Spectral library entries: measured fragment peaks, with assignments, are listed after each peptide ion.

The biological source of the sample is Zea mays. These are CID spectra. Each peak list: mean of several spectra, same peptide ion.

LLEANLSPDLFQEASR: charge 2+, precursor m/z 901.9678
<peaks>
#1 227.171 / 7 b2
#2 315.124 / 8 internal EAN
#3 356.211 / 16 b3
#4 427.247 / 16 b4
#5 430.238 / 11
#6 462.222 / 9 y4
#7 496.269 / 11
#8 513.294 / 7 a5
#9 515.237 / 8
#10 524.263 / 20 b5-NH3
#11 541.290 / 35 b5
#12 590.280 / 14 y5
#13 609.351 / 10
#14 610.310 / 8
#15 611.299 / 8
#16 626.377 / 16 a6
#17 628.323 / 9
#18 637.346 / 29 b6-NH3
#19 654.372 / 54 b6
#20 696.384 / 8
#21 706.367 / 7
#22 713.411 / 7 a7
#23 723.394 / 12 b7-H2O
#24 724.377 / 35
#25 724.852 / 6
#26 737.347 / 19 y6
#27 741.403 / 46 b7
#28 788.873 / 12 y14++
#29 845.413 / 6 y15++
#30 850.429 / 10 y7
#31 892.949 / 12 precursor-H2O++
#32 893.446 / 23 precursor-NH3++
#33 965.457 / 6 y8
#34 1062.507 / 100 y9
#35 1149.538 / 76 y10
#36 1262.621 / 15 y11
#37 1376.662 / 11 y12
#38 1447.698 / 7 y13
</peaks>
Certainty: 0.99

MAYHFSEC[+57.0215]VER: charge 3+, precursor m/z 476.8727
<peaks>
#1 244.157 / 8
#2 296.131 / 6
#3 304.154 / 11 y2
#4 342.141 / 10
#5 394.679 / 6
#6 403.224 / 20 y3
#7 419.720 / 9
#8 455.203 / 6
#9 462.207 / 6
#10 472.221 / 11
#11 496.211 / 19
#12 497.270 / 9
#13 500.222 / 6
#14 514.256 / 8
#15 516.773 / 21
#16 531.278 / 34
#17 532.229 / 34 y8++
#18 545.282 / 13
#19 563.249 / 19 y4
#20 564.262 / 12 y4 13C
#21 593.265 / 11
#22 598.320 / 17
#23 600.797 / 34
#24 601.302 / 35
#25 613.756 / 13 y9++
#26 644.359 / 15
#27 649.274 / 18 y10++
#28 649.766 / 7 y10++ 13C
#29 652.317 / 10
#30 692.296 / 15 y5
#31 701.382 / 100
#32 711.407 / 9
#33 763.346 / 7
#34 768.429 / 12
#35 779.326 / 59 y6
#36 838.436 / 27
#37 839.451 / 18
#38 926.386 / 52 y7
#39 935.492 / 35
#40 1063.454 / 7 y8
</peaks>
Certainty: 0.99